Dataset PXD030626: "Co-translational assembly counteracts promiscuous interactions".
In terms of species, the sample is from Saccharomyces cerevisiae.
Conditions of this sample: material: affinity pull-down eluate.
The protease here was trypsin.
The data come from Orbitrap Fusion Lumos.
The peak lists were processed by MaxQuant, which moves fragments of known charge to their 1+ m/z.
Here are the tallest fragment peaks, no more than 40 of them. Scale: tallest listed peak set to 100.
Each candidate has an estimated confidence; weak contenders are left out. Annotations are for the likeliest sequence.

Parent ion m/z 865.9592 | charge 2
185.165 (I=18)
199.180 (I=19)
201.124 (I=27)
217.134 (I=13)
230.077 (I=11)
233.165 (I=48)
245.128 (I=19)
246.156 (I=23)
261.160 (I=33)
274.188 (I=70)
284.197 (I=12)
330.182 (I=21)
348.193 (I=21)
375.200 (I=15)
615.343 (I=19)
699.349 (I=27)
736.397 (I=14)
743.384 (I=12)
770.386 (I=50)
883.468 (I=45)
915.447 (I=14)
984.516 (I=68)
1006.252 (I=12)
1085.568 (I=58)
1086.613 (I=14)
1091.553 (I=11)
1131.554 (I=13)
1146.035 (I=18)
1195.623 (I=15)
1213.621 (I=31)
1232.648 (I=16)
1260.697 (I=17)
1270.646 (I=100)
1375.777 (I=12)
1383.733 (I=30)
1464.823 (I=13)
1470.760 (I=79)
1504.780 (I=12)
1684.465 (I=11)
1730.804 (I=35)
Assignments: 274.188 -> y2 +VR, 699.349 -> y5 +YFD, 770.386 -> y6 +A, 883.468 -> y7 +L, 984.516 -> y8 +T, 1085.568 -> y9 +T, 1213.621 -> y10 +Q, 1270.646 -> y11 +G, 1383.733 -> y12 +L, 1470.760 -> y13 +S, 261.160 -> b2 +FI, 348.193 -> b3 +S, 330.182 -> b3-H2O, 233.165 -> a2, 201.124 -> internal IS
Best candidate: FISLGQTTLAYFDVR
How sure: high
Explained intensity: 65%
Source protein: WD repeat-containing protein JIP5 (JIP5, Q06214)
Location: 241-255
Measured neutral mass: 1729.904 Da
Order not fixed by the main ion series: F1-I2, Y11-D13, V14-R15